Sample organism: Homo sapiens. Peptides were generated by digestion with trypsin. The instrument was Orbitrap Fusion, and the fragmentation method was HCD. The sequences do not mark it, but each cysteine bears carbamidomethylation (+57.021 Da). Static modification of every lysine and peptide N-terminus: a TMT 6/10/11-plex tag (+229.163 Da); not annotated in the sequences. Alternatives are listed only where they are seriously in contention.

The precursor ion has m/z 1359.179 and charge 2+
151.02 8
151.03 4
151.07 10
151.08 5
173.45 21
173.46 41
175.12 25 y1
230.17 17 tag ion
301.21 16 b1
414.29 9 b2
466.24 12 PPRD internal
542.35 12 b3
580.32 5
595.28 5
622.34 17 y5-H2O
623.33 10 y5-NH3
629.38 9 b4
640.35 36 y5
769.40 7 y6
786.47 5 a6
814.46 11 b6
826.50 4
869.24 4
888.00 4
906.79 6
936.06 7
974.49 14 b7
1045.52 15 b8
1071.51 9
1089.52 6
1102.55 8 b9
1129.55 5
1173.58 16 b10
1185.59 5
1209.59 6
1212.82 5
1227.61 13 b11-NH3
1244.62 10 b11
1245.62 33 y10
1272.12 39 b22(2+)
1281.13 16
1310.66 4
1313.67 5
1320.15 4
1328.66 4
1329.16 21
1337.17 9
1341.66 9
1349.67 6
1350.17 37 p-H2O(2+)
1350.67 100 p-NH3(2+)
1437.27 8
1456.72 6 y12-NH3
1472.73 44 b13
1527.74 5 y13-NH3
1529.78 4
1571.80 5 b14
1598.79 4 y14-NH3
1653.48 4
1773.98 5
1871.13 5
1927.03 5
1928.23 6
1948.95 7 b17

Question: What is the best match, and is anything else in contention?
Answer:
* ALQSGQCAGAALDVFTEEPPRDR (0.99)